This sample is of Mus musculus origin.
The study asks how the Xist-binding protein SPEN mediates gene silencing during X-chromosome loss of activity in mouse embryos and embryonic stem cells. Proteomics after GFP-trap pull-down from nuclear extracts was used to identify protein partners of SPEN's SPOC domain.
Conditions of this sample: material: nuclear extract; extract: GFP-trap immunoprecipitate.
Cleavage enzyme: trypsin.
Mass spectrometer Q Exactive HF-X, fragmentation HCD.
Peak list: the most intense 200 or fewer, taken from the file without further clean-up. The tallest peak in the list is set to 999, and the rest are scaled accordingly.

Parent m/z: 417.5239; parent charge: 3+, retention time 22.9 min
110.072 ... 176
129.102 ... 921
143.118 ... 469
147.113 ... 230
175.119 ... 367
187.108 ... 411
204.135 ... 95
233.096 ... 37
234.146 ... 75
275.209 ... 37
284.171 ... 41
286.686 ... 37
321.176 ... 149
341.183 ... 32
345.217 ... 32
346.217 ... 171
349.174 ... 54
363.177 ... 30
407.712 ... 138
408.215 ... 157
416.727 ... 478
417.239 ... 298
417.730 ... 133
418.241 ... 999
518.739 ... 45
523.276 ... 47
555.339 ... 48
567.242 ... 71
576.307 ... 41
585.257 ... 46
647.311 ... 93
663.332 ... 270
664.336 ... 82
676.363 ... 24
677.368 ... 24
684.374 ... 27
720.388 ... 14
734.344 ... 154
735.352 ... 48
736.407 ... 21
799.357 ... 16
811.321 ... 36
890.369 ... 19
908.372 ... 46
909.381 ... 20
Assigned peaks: {"129.102": "y(1)-18", "147.113": "y(1)", "187.108": "a(2)", "234.146": "y(2)", "321.176": "y(3)", "341.183": "internal KPD", "518.739": "y(9)^2", "567.242": "y(5)", "799.357": "b(7)", "811.321": "y(7)", "890.369": "y(8)-18", "908.372": "y(8)", "909.381": "y(8) iso1"}
Sequence: DVKPDEDMSSK, 0.99
Chemical formula: C50H83N13O22S
Calculated monoisotopic mass: 1249.5496 Da
Backbone bonds with an ion: 8 of 10
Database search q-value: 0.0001
Precursor neutral mass: 1249.550 Da